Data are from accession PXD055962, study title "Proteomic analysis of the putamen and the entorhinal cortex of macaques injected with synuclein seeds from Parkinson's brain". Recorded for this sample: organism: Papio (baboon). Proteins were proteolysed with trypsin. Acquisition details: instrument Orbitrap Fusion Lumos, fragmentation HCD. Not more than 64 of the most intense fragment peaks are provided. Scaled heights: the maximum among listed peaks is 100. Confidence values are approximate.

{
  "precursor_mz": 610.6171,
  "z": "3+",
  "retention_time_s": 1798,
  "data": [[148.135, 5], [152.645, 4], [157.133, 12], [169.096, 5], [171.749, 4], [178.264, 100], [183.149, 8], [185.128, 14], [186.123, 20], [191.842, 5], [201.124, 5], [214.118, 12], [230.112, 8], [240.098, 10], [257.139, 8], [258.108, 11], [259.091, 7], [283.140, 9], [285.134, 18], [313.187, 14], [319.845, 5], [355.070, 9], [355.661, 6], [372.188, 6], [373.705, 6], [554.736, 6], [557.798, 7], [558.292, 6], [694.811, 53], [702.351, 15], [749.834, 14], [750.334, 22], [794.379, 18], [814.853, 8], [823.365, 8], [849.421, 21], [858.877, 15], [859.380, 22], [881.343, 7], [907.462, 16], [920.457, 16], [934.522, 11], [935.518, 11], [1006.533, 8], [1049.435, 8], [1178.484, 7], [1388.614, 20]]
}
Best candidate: IAEQPLEEEEDEDRK
Probability: 0.90
Modified residues: none
Calculated mass: 1828.8327 Da
Mass error: -1.7 ppm
Precursor neutral mass: 1828.829 Da
Residues whose order the peaks leave open: E3-Q4, P5-L6, E8-K15
Peak identities: a2 157.133, b2 185.128, y11++ 694.811, y12-H2O++ 749.834, y12-H2O++ 13C 750.334, y13-NH3++ 814.853, y13++ 823.365, y14++ 858.877, y14++ 13C 859.380, y8 1049.435, y9 1178.484, y11 1388.614
Probably co-isolated: AASAAFQENVGR/2 at m/z 610.80, with b3 230.112, b5 372.188, y6 702.351, y7 849.421, y8 920.457